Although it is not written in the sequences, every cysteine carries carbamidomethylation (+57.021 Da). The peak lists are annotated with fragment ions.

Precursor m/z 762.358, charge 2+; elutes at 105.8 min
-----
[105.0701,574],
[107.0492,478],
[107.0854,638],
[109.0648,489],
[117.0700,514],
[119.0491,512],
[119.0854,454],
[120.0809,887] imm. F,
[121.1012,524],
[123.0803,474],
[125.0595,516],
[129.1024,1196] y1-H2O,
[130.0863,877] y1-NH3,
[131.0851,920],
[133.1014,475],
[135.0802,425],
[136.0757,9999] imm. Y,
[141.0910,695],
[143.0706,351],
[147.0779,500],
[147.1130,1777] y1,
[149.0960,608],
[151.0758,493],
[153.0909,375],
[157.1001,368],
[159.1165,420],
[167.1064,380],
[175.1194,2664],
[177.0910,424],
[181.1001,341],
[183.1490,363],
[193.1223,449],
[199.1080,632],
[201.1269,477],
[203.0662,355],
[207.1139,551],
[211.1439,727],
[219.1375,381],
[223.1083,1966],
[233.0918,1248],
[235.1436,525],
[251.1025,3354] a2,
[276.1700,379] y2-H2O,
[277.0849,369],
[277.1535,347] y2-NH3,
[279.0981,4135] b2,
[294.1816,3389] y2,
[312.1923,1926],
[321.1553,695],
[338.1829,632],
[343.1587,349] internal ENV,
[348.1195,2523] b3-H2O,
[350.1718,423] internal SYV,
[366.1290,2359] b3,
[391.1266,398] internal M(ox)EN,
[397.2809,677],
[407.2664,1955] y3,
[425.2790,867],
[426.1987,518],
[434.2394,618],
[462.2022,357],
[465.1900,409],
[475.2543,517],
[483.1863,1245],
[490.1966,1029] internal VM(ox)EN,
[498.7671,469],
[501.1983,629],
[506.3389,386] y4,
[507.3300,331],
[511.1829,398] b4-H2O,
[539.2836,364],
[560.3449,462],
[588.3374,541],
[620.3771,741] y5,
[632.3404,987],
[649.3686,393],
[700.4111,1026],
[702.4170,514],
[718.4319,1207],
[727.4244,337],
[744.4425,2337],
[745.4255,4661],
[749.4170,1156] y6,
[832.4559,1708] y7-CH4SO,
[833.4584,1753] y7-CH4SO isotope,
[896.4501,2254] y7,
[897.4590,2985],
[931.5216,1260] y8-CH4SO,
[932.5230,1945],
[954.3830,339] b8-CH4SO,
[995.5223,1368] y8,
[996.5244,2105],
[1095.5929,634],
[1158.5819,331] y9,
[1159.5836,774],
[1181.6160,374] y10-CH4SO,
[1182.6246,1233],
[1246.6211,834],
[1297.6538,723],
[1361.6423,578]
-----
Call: YDSYVM(ox)ENVLFK (99%)
Modified residues: oxidation on M6
Elemental formula: C70H102N14O22S
Theoretical neutral mass: 1522.7014 Da
From protein: Probable 2-methylcitrate dehydratase (PDH1, Q12428)
Protein positions: 304-315
Precursor neutral mass: 1522.701 Da
Residues the ladder does not order: Y1-D2

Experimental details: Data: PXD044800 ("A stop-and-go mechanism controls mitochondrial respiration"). Sample source (organism): Saccharomyces cerevisiae. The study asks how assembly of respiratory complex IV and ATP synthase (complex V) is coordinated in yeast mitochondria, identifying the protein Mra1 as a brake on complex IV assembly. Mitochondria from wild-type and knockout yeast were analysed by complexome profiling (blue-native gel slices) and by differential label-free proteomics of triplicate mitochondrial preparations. enzyme=trypsin. The spectra were recorded on Orbitrap Exploris 480.